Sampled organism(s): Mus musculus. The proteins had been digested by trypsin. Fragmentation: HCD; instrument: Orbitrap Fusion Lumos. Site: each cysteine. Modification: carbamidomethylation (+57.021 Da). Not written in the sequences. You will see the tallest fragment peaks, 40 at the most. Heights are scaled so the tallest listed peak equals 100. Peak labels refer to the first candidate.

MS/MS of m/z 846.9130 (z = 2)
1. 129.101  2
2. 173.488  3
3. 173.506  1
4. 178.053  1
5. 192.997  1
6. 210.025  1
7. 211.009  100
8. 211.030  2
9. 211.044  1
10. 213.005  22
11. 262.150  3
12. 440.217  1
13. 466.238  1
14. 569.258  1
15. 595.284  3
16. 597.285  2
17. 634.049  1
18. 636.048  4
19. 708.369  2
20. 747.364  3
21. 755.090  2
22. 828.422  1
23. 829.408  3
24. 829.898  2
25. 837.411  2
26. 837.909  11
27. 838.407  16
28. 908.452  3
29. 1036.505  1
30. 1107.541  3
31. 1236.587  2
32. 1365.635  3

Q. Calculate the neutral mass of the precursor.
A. Applying (m/z − 1.00728) × 2 yields 1691.811 Da.

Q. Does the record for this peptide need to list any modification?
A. No, nothing to report.

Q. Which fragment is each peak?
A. b4-NH3 440.217 | y3 466.238 | b5-NH3 569.258 | y4 595.284 | y5 708.369 | y12^2 747.364 | y6 837.411 | precursor-H2O^2 837.909 | precursor-NH3^2 838.407 | y7 908.452 | y8 1036.505 | y9 1107.541 | y10 1236.587 | y11 1365.635

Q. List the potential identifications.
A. QAKEEAQAEIEQYR (0.99)